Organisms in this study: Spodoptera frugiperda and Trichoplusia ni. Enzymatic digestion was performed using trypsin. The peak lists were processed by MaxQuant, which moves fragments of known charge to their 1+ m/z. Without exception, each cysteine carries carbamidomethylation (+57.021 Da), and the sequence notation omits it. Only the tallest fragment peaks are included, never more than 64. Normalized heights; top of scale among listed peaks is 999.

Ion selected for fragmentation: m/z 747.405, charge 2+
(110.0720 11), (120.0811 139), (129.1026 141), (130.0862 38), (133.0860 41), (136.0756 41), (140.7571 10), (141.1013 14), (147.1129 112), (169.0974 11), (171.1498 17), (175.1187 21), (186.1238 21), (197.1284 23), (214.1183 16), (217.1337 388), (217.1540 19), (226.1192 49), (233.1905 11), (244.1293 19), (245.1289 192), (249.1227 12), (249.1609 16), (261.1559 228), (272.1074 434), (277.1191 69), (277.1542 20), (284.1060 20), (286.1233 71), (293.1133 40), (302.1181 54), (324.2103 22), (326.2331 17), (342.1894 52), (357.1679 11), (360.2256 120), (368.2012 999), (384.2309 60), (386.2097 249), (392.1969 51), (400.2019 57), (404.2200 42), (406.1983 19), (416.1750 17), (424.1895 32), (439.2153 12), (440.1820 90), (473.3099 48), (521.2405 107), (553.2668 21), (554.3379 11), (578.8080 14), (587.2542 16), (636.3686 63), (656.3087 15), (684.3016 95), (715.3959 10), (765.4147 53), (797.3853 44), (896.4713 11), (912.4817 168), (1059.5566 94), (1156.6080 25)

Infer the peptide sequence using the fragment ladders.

Precursor (2+) at m/z 747.405: neutral mass 1492.795 Da.

The y series goes from the C-terminus, and its starting value is water plus a proton (19.018):
y1 147.1129: +128.0951 = K
y2 261.1559: +114.0430 = N
y3 360.2256: +99.0697 = V
y4 473.3099: +113.0843 = L/I
y5 636.3686: +163.0587 = Y
y6 765.4147: +129.0461 = E
y7 912.4817: +147.0670 = F
y8 1059.5566: +147.0749 = F
y9 1156.6080: +97.0514 = P
The whole peptide (MH+) lies 337.19 above the last y ion, matching a gap (residues unknown)

Partial sequence: <337.19>PFFEYLVNK. I and L are not distinguished.

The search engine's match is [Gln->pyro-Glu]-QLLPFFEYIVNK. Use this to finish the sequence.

The gap of 337.19 is [Gln->pyro-Glu]-QLL, calculated 337.200.
The peptide's calculated mass is 1492.797 Da.

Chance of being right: 99%
Fragment assignments: 147.1129: y1; 261.1559: y2; 360.2256: y3; 473.3099: y4; 636.3686: y5; 765.4147: y6; 912.4817: y7; 1059.5566: y8; 1156.6080: y9; 578.8080: y9^2; 129.1026: y1-H2O; 130.0862: y1-NH3; 244.1293: y2-NH3; 197.1284: a2; 392.1969: int(PFF); 406.1983: int(EYI); 424.1895: int(FFE); 440.1820: int(FEY); 521.2405: int(PFFE); 553.2668: int(FEYI); 587.2542: int(FFEY); 684.3016: int(PFFEY); 797.3853: int(PFFEYI); 120.0811: Imm-F; 136.0756: Imm-Y